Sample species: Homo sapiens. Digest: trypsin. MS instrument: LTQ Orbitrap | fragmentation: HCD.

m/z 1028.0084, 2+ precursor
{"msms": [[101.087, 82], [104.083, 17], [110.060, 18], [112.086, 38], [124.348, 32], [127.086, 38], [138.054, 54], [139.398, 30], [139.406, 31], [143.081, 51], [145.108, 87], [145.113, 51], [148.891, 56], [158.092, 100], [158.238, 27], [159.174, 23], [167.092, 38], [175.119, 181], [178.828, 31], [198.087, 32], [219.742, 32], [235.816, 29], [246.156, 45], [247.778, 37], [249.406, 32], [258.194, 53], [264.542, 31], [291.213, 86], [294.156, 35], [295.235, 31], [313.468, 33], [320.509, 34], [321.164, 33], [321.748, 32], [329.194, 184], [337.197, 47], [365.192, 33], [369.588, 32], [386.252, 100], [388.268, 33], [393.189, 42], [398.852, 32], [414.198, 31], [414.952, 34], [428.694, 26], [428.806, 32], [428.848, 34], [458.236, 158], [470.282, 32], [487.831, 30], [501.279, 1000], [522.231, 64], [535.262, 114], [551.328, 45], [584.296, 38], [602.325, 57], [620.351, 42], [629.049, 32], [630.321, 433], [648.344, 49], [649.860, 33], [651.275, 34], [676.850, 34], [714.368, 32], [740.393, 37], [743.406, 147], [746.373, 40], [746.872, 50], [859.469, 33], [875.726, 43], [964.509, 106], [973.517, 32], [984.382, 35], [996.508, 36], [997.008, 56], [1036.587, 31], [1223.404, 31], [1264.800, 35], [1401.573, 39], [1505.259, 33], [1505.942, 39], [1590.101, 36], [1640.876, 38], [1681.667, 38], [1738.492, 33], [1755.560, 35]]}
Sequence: (itraq4)-LQDEIQNM(ox)K(itraq4)EEM(ox)AR [very strong]
PTMs: an iTRAQ 4-plex tag on the N-terminus, oxidation on M8, an iTRAQ 4-plex tag on K9 and oxidation on M12 | Monoisotopic mass: 2054.0016 Da | Precursor mass error: +0.3 ppm | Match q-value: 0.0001 | From protein: Vimentin (VIM, P08670) | Observed mass: 2054.002 Da | Residues whose order the peaks leave open: Q6-K9
Assigned peaks: 112.09 [imm(R-NH3)], 145.11 [tag ion], 158.09 [y1-NH3], 175.12 [y1], 246.16 [y2], 258.19 [b1], 329.19 [y3-CH4SO], 386.25 [b2], 393.19 [y3], 458.24 [y4-CH4SO], 501.28 [b3], 522.23 [y4], 602.33 [a4], 630.32 [b4], 651.28 [y5], 743.41 [b5], 859.47 [y6-CH4SO]